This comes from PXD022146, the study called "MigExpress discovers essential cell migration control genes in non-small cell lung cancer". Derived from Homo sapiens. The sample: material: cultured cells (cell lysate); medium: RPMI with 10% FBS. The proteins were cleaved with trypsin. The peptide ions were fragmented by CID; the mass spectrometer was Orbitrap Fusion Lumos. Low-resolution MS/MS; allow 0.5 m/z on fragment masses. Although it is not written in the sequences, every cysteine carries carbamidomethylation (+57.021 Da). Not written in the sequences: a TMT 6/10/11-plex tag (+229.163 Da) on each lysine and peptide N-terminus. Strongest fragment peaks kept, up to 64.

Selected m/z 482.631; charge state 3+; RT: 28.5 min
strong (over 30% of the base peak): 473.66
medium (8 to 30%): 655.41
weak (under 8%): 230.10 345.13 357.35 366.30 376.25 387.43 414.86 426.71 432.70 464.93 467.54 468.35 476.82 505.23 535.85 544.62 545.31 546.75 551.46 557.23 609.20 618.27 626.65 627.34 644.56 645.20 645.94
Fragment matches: 376.25: y1, 551.46: y7^2+, 414.86: b5^2+
Candidate: DLVRDLEK
Probability: 90%
PTMs: only the fixed ones
Monoisotopic mass: 1444.8655 Da
Intensity explained: 5%
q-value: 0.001
Protein: Tripartite motif-containing protein 29 (TRIM29, Q14134)
Position in protein: 316-323
Organism: Homo sapiens